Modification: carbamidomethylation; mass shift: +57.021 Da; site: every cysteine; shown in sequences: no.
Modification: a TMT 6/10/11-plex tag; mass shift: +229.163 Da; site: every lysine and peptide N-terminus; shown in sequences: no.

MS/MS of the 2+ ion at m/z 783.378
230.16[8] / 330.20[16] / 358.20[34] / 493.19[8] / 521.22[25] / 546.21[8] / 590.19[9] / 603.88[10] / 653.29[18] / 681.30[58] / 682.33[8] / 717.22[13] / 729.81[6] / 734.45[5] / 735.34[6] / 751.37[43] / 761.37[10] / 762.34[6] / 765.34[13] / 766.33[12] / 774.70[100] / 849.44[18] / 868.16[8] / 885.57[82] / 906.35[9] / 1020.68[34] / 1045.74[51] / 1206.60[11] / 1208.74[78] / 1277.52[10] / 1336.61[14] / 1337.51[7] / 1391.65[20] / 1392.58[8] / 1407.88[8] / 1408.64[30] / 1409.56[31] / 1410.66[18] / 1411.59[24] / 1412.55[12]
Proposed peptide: QYCPAGNWANR
ID confidence: 99%
Not ruled out: n/a
Formula: C65[13C]4H101N20[15N]O19S | Theoretical neutral mass: 1564.7408 Da | Backbone bonds with an ion: 9 of 10 | Protein: Cysteine-rich secretory protein 3 (CRISP3, P54108) | Protein positions: 170-180 | Species: Homo sapiens
Peak identities: y4 = 546.21 | y6 +GN = 717.22 | y8 +PA = 885.57 | y9 +C = 1045.74 | y10 +Y = 1208.74 | b1 +Q = 358.20 | b2 +Y = 521.22 | b3 +C = 681.30 | b5 +PA = 849.44 | b6 +G = 906.35 | b7 +N = 1020.68 | b8 +W = 1206.60 | b9 +A = 1277.52 | b10 +N = 1391.65 | b4-NH3 = 761.37 | a1 = 330.20 | a2 = 493.19 | a3 = 653.29 | prec-H2O^2 = 774.70 | b3+i = 682.33 | b4-NH3+i = 762.34 | b10+i = 1392.58

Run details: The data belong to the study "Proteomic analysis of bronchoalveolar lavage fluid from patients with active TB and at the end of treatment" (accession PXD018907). organism=Homo sapiens. Sample conditions: material: bronchoalveolar lavage fluid supernatant; mixed groups: active TB pretreatment and end of treatment in one TMT set; extract: albumin and IgG depleted, C18 StageTip fractionated peptides; fraction: fraction 4. Digest: trypsin. Measured on Orbitrap Fusion Lumos (CID). Fragment masses are of low resolution, good to about 0.5 m/z.